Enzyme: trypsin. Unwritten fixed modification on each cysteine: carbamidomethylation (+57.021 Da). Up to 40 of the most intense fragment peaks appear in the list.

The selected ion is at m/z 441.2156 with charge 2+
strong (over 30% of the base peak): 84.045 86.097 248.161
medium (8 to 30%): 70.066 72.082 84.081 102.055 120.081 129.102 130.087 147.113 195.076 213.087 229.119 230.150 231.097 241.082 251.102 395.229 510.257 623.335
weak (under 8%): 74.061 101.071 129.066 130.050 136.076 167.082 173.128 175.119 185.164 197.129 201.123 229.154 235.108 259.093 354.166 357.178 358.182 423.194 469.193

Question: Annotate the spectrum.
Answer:
74.061: immonium T
84.045: immonium E-H2O
84.081: immonium K-NH3
86.097: immonium L/I
102.055: a1
120.081: immonium F
129.102: y1-H2O
130.087: y1-NH3
147.113: y1
201.123: internal-LD-CO
229.119: internal-LD
230.150: y2-H2O
231.097: a2
241.082: b2-H2O
248.161: y2
259.093: b2
354.166: b3-H2O
395.229: y3
469.193: b4-H2O
510.257: y4
623.335: y5

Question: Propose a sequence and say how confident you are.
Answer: EELDFTK - very high, 99%

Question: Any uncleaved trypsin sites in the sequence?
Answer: None were missed.

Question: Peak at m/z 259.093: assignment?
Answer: The signal at m/z 259.093 corresponds to b2, namely the first 2 residues (EE), charge 1+.

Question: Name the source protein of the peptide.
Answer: LPS biosynthesis protein (BIZ48_05785, A0A1Q9J8T9, Helicobacter pylori), residues 195 to 201 (other genes whose proteins hold it: 7).